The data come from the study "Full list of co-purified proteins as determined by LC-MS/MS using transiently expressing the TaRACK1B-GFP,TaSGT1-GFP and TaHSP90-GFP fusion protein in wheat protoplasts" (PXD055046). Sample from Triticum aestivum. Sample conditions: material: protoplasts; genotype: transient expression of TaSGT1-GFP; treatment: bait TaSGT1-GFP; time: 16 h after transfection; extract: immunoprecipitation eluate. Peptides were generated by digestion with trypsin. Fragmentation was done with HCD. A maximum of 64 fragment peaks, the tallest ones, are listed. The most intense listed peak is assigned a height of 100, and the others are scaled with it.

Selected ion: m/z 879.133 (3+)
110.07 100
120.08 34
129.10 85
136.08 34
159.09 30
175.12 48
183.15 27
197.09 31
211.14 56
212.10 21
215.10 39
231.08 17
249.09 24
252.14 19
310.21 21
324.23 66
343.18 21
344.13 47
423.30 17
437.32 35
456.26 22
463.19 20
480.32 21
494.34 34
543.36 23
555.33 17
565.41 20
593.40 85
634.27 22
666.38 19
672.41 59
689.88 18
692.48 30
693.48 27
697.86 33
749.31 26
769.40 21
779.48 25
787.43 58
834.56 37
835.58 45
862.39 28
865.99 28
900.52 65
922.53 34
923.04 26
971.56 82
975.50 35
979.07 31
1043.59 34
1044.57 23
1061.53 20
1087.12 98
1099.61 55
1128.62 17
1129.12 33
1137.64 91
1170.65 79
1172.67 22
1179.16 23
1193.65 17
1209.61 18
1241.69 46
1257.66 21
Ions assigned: y(1) +R = 175.12, y(5) = 543.36, y(6) +E = 672.41, y(7) +D = 787.43, y(8) +L = 900.52, y(9) +A = 971.56, y(10) +Q = 1099.61, y(11) +A = 1170.65, y(12) +A = 1241.69, y(13)++ +H = 689.88, y(16)++ +RPV = 865.99, y(17)++ +L = 922.53, y(18)++ +L = 979.07, y(19)++ +E = 1043.59, y(20)++ +S = 1087.12, y(21)++ +T = 1137.64, b(2) +(+42.01)-AT = 215.10, b(4) +M(+15.99)T = 463.19, b(9) = 1061.53, b(11) +PV = 1257.66, b(12)++ +H = 697.86, y(21)-H2O++ = 1128.62, y(21)-NH3++ = 1129.12, b(2)-H2O = 197.09, b(3)-H2O = 344.13, b(11)-CH4SO = 1193.65, TM(+15.99)-H2O internal = 231.08, TM(+15.99) internal = 249.09, imm H = 110.07
Putative IDs:
1. (+42.01)-ATM(+15.99)TSELLRPVHAAQALDEAALLR - 99%
PTMs: acetylation on the N-terminus and oxidation on M3 | Chemical formula: C113H191N33O37S | Monoisotopic mass: 2634.3799 Da | Bonds covered: 18 of 23 | Protein: Acyl-CoA dehydrogenase family member 11 (CFC21_015446, A0A9R1DWC3) | Measured neutral mass: 2634.377 Da | Stretches of unproven order: A1-T2, P10-V11, A20-L23